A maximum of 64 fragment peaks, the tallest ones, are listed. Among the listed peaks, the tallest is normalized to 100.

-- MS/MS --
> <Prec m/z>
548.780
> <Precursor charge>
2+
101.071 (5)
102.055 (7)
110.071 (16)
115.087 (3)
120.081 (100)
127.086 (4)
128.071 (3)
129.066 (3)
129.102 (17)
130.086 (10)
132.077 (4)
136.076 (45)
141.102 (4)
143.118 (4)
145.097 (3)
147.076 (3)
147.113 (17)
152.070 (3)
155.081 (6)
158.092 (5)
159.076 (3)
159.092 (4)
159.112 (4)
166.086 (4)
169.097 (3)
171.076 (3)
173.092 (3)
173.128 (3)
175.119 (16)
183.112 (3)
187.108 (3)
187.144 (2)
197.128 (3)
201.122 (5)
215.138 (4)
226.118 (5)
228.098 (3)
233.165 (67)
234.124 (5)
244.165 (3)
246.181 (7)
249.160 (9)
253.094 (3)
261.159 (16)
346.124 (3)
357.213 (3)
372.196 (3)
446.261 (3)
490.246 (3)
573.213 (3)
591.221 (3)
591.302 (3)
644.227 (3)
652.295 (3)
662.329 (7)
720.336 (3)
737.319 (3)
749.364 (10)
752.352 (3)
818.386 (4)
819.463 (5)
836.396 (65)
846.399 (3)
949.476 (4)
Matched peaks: y1 (147.113), y2 (246.181), y4 (490.246), y5 (591.302), y6 (662.329), y7 (749.364), y8 (836.396), y9 (949.476), b2 (261.159), y1-H2O (129.102), y1-NH3 (130.086), y3-H2O (357.213), y8-H2O (818.386), a2 (233.165), int(AT-CO) (145.097), int(AT-H2O) (155.081), int(SA) (159.076), int(AT) (173.092), int(LS-CO) (173.128), int(LS-H2O) (183.112), int(LS) (201.122), int(TDE) (346.124), E immonium (102.055), F immonium (120.081)
Likeliest peptide: FLSSATDEVK
How sure: 0.99
Monoisotopic mass: 1095.5448 Da | Matched intensity: 64% | Bonds covered: 8 of 9 | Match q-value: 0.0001 | From protein: Plectin isoform X1 (plecb, A0A8M9PDC8) | Species: Danio rerio | Observed mass: 1095.545 Da | Stretches of unproven order: D7-E8

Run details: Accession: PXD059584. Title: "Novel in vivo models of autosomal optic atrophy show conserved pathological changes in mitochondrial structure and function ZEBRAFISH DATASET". Source organism: Danio rerio. Digestion: trypsin. Instrument of acquisition: Q Exactive. These are deconvoluted peaks, so an ion of higher charge, the precursor included, can appear at its 1+ m/z.